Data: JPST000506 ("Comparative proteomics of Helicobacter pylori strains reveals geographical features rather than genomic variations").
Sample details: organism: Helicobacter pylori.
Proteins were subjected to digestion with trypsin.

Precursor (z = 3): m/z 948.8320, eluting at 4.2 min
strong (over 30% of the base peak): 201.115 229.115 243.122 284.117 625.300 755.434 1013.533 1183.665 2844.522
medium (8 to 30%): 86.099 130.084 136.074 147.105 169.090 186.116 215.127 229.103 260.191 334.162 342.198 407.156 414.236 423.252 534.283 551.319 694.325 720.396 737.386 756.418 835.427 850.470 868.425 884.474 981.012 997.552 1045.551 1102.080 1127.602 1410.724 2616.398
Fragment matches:
mz,ion
229.115,b2
1013.533,y8
755.434,b6
884.474,b7
1045.551,y18++
997.552,b8
551.319,y4
1102.080,y19++
136.074,immonium Y
534.283,y4-NH3
414.236,internal LDK(cam)
850.470,y7
981.012,y17++
2616.398,y22
1410.724,b12
737.386,y6
86.099,immonium L/I
130.084,y1-NH3
342.198,b3
407.156,internal DQY
Candidates, best first: {"DILDK(cam)IELIGNENHGLYLADQYIK": "20%", "DILD(cam)KIELIGNENHGLYLADQYIK": "15%", "another sequence or form": "65%"}
Localization is not certain.